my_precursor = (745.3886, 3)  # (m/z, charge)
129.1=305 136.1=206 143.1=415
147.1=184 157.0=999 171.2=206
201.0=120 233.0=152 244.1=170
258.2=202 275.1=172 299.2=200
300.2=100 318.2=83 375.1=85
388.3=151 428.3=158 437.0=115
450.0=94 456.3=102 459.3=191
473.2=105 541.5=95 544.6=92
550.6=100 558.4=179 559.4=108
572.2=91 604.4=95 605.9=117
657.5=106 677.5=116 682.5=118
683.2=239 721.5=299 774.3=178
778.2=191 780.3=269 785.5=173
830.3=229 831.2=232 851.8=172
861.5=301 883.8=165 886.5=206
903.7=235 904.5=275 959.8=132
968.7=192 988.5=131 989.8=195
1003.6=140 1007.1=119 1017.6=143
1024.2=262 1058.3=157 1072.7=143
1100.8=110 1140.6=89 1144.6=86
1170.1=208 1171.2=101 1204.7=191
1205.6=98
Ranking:
  GIQEFLDKVSQQGMDVALQK [99%]
Mods: none | Formula: C97H160N26O32S | Explained intensity: 28% | Cleavages seen: 10 of 19 | Residues the ladder does not order: G1-I2, F5-V9, S10-Q12, G13-D15
Annotation:
147.1,y1
275.1,y2
388.3,y3
459.3,y4
558.4,y5
861.5,y8
1204.7,y11
968.7,y17^2
171.2,b2
299.2,b3
428.3,b4
129.1,y1-H2O
258.2,y2-NH3
143.1,a2
550.6,b10-H2O^2 or y10-H2O^2
1205.6,y11 13C

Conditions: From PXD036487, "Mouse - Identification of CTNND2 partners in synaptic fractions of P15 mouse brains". Taxonomy: Mus musculus. The study seeks binding partners of the synaptic protein CTNND2 (delta-catenin) in developing synapses. Synaptic membrane fractions from postnatal day 15 mouse brains were immunoprecipitated with an anti-CTNND2 antibody or control rabbit IgG, and the bound proteins were identified by LC-MS/MS. Experimental condition: strain: Swiss; material: brain synaptic membrane fraction; time: postnatal day 15. Proteins were digested with trypsin. Instrument: Orbitrap Fusion (fragmentation by HCD). The fragment scans are low resolution (about ±0.5 m/z).